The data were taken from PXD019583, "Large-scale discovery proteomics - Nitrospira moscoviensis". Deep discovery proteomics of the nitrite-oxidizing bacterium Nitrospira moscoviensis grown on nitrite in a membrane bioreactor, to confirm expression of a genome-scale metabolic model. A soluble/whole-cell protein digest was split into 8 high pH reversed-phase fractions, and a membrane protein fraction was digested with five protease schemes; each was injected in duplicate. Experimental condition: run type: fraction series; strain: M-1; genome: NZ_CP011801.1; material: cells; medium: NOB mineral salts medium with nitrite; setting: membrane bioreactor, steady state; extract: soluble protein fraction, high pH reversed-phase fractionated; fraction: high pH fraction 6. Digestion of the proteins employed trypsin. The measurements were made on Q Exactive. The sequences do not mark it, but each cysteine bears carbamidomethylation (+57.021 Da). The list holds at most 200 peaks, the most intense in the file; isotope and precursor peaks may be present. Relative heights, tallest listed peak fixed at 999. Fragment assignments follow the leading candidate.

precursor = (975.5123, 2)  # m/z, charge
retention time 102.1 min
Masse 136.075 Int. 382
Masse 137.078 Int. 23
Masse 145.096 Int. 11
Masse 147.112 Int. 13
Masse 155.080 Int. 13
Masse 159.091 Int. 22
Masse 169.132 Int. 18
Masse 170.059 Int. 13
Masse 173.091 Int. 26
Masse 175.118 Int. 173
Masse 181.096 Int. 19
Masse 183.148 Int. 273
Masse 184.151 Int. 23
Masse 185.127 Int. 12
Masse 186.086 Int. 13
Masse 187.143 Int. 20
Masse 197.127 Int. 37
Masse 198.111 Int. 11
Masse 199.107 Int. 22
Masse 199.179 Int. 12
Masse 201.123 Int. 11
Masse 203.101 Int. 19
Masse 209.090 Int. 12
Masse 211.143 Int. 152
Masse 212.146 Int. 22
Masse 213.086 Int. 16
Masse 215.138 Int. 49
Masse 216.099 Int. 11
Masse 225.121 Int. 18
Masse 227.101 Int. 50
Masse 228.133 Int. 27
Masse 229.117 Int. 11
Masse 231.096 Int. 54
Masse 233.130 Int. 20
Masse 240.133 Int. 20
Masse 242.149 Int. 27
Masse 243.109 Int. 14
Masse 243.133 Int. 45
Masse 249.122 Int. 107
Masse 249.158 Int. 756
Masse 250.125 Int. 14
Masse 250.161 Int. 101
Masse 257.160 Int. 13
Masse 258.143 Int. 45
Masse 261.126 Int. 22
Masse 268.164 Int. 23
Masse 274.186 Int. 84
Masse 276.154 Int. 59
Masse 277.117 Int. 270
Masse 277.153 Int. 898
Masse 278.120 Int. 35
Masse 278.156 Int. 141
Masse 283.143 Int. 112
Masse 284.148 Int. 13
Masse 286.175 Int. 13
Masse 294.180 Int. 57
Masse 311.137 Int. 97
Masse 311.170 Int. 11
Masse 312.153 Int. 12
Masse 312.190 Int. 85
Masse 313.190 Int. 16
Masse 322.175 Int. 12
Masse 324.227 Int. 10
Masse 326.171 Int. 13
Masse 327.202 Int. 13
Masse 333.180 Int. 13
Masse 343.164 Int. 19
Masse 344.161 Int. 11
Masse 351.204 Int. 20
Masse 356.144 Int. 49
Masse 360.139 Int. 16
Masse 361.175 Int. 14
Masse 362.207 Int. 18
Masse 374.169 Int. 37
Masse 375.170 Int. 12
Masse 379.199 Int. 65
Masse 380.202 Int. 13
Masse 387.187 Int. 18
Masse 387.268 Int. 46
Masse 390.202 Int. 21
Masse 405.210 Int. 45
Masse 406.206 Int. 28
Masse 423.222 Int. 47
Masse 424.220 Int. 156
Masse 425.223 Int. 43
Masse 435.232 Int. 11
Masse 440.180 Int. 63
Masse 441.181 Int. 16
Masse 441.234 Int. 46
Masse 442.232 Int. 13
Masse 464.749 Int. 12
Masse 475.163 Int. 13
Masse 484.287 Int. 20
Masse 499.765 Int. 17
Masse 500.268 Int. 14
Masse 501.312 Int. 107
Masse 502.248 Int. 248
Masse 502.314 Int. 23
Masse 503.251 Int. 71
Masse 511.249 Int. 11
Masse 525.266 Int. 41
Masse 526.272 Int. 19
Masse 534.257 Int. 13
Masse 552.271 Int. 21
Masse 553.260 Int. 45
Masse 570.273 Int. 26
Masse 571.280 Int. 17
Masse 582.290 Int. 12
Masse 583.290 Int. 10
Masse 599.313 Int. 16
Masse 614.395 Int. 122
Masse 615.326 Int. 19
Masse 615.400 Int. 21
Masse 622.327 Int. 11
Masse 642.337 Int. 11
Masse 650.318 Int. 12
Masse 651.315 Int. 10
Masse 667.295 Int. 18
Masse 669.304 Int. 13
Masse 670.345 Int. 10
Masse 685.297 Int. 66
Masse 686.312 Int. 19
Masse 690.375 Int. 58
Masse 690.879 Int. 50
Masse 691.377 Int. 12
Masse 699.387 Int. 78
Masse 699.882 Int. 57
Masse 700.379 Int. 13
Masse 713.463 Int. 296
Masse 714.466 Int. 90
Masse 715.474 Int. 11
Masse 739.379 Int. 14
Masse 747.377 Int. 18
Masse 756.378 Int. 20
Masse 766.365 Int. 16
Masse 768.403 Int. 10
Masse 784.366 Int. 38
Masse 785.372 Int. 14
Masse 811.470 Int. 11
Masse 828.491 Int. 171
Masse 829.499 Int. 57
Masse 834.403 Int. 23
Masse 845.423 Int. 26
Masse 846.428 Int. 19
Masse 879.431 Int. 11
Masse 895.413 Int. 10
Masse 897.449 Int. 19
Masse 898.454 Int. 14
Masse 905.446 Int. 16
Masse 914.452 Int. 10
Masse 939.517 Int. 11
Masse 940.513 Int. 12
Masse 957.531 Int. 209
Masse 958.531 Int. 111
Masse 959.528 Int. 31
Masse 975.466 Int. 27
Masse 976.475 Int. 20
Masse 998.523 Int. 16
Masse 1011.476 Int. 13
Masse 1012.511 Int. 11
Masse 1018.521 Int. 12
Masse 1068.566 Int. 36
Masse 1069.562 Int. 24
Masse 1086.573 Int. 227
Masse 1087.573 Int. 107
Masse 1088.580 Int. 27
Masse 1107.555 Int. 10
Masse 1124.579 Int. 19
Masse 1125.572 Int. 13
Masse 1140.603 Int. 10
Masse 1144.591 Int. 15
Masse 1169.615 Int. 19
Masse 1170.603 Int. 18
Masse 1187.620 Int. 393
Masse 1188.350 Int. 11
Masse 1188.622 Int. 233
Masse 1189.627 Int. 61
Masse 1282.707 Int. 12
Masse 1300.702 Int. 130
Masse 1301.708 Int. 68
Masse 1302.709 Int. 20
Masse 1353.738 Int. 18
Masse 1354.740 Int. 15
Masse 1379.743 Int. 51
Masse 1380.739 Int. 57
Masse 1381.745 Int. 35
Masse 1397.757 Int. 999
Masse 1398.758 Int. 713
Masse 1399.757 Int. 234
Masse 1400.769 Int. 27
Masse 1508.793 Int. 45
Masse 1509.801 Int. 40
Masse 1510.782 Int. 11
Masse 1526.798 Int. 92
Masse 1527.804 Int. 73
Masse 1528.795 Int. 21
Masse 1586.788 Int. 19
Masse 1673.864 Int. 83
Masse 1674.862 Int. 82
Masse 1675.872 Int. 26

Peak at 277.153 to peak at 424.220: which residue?
The step is 147.067; phenylalanine (F) has residue mass 147.068 and matches it.

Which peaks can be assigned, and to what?
175.118,y1
274.186,y2
387.268,y3
501.312,y4
614.395,y5
713.463,y6
828.491,y7
957.531,y8
1086.573,y9
1187.620,y10
1300.702,y11
1397.757,y12
699.387,y12 2+
1526.798,y13
1673.864,y14
277.153,b2
424.220,b3
553.260,b4
650.318,b5
257.160,y2-NH3
484.287,y4-NH3
811.470,y7-NH3
939.517,y8-H2O
940.513,y8-NH3
1068.566,y9-H2O
1169.615,y10-H2O
1170.603,y10-NH3
642.337,y11-NH3 2+
1379.743,y12-H2O
1380.739,y12-NH3
690.375,y12-H2O 2+
1508.793,y13-H2O
406.206,b3-H2O
249.158,a2
525.266,a4
183.148,int. PL-CO
187.143,int. LT-CO
197.127,int. LT-H2O
199.107,int. EP-CO
203.101,int. TE-CO
209.090,int. EP-H2O
211.143,int. PL
213.086,int. TE-H2O
215.138,int. LT
227.101,int. EP
228.133,int. LN
231.096,int. TE
249.122,int. FE-CO
277.117,int. FE
283.143,int. YF-CO
294.180,int. PLT-H2O
311.137,int. YF
312.190,int. PLT
327.202,int. VLN
360.139,int. TEE
374.169,int. FEP
440.180,int. YFE
441.234,int. EPLT
475.163,int. TEED
570.273,int. PLTEE
685.297,int. PLTEED
136.075,immonium Y
137.078,immonium Y isotope
184.151,int. PL-CO isotope
212.146,int. PL isotope
250.125,int. FE-CO isotope
250.161,a2 isotope
278.120,int. FE isotope
278.156,b2 isotope
284.148,int. YF-CO isotope
375.170,int. FEP isotope
425.223,b3 isotope
441.181,int. YFE isotope
502.314,y4 isotope
526.272,a4 isotope
571.280,int. PLTEE isotope
615.400,y5 isotope
690.879,y12-H2O 2+ isotope
691.377,y12-H2O 2+ 2nd isotope
714.466,y6 isotope
715.474,y6 2nd isotope
829.499,y7 isotope
958.531,y8 isotope
959.528,y8 2nd isotope
1069.562,y9-H2O isotope
1087.573,y9 isotope
1088.580,y9 2nd isotope
1188.622,y10 isotope
1189.627,y10 2nd isotope
1301.708,y11 isotope
1302.709,y11 2nd isotope
1381.745,y12-NH3 isotope
1398.758,y12 isotope
1399.757,y12 2nd isotope
1400.769,y12 3rd isotope
1509.801,y13-H2O isotope
1527.804,y13 isotope
1528.795,y13 2nd isotope
1674.862,y14 isotope
1675.872,y14 2nd isotope

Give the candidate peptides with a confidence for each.
LYFEPLTEEDVLNIVR
Estimated probability: 0.99
Other possibilities: none close

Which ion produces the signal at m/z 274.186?
Ion y2 is the peak at m/z 274.186: the last 2 residues (VR), charge 1+.

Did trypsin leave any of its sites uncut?
No, none.

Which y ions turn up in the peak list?
y1, y2, y3, y4, y5, y6, y7, y8, y9, y10, y11, y12, y13 and y14.